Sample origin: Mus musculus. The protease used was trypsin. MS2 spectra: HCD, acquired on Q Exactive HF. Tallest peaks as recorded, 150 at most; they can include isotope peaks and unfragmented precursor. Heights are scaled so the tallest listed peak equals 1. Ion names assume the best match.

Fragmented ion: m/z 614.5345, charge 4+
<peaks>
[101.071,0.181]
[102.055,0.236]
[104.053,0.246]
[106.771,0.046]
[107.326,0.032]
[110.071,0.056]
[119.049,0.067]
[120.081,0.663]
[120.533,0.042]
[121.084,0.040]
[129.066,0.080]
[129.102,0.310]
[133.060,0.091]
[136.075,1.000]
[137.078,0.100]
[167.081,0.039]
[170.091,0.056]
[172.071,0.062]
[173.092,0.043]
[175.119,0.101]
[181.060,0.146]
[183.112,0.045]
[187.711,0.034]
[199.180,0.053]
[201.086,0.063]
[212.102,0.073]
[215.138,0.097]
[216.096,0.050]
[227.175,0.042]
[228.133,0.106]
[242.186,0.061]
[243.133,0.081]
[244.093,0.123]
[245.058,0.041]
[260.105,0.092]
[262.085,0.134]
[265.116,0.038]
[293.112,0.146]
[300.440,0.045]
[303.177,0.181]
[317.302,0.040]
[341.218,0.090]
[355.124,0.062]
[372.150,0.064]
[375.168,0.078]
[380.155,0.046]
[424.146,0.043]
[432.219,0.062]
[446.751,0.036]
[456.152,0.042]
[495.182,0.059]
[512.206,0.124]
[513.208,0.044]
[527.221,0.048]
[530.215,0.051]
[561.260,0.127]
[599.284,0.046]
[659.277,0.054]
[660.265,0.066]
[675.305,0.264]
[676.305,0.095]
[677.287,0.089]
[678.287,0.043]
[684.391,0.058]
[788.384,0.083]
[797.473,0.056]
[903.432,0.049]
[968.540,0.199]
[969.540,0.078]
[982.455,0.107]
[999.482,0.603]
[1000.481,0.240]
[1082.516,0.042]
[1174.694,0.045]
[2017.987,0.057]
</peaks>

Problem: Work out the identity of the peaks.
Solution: 175.119: y1 | 303.177: y2 | 432.219: y3 | 561.260: y4 | 675.305: y5 | 788.384: y6 | 999.482: y8 | 244.093: b2 | 372.150: b3 | 530.215: b5 | 677.287: b6 | 982.455: y8-17 | 1082.516: y9-64 | 355.124: b3-17 | 512.206: b5-18 | 659.277: b6-18 | 660.265: b6-17 | 216.096: a2 | 199.180: internal IL-28 | 212.102: internal PN | 215.138: internal EI-28 | 227.175: internal IL | 228.133: internal LN | 243.133: internal EI | 262.085: internal NM(+15.99) | 265.116: internal YE-28 | 293.112: internal YE | 341.218: internal ILN | 375.168: internal LNM(+15.99) | 101.071: immonium Q | 102.055: immonium E | 104.053: immonium M | 120.081: immonium F | 136.075: immonium Y | 121.084: immonium F 13C | 137.078: immonium Y 13C | 513.208: b5-18 13C | 676.305: y5 13C | 678.287: b6 13C | 1000.481: y8 13C

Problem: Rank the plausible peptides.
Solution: DQQSAFYEILNM(+15.99)PNLNEEQR (99%)

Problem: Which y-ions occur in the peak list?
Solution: y1, y2, y3, y4, y5, y6 and y8.

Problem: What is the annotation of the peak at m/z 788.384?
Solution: Identity of m/z 788.384: y6 - the last 6 residues (LNEEQR), charge 1+.

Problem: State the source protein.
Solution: Immunoglobulin G-binding protein A (spa, P38507, Staphylococcus aureus), residues 103 to 122.